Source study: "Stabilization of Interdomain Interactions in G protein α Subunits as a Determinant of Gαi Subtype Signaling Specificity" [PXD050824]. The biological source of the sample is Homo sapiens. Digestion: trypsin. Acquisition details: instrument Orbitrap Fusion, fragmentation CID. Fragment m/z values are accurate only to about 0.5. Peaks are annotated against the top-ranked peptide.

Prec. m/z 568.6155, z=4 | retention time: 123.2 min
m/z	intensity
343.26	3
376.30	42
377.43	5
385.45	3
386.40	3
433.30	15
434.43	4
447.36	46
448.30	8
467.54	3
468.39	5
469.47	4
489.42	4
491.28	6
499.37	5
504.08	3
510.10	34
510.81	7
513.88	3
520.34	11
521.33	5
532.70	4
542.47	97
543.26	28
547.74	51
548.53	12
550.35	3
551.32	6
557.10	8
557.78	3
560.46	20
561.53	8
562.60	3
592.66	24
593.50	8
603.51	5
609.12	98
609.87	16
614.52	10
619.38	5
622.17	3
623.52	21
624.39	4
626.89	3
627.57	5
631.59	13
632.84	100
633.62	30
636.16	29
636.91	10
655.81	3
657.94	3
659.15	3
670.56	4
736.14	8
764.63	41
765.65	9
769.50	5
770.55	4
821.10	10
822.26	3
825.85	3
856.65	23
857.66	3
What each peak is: 376.30 (y1+), 377.43 (y1+ isotope), 447.36 (y2+), 448.30 (y2+ isotope), 513.88 (y8++), 560.46 (y3+), 561.53 (y3+ isotope), 614.52 (b7-H2O++ or y4-NH3+), 623.52 (b7++), 631.59 (y4+), 736.14 (b9++), 764.63 (b10++), 821.10 (b11++), 856.65 (b12++)
Call: [TMT6plex]-K[TMT6plex]LAPITYPQGLALAK[TMT6plex]
Assignment confidence: 99%
Modifications: a TMT 6/10/11-plex tag on the N-terminus, a TMT 6/10/11-plex tag on K1 and a TMT 6/10/11-plex tag on K15
Explained intensity: 27%
Bonds covered: 7 of 14
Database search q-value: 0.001
Protein: Ras-related C3 botulinum toxin substrate 2 (RAC2, P15153)
Position in protein: 133-147
Species: Homo sapiens
Measured neutral mass: 2270.433 Da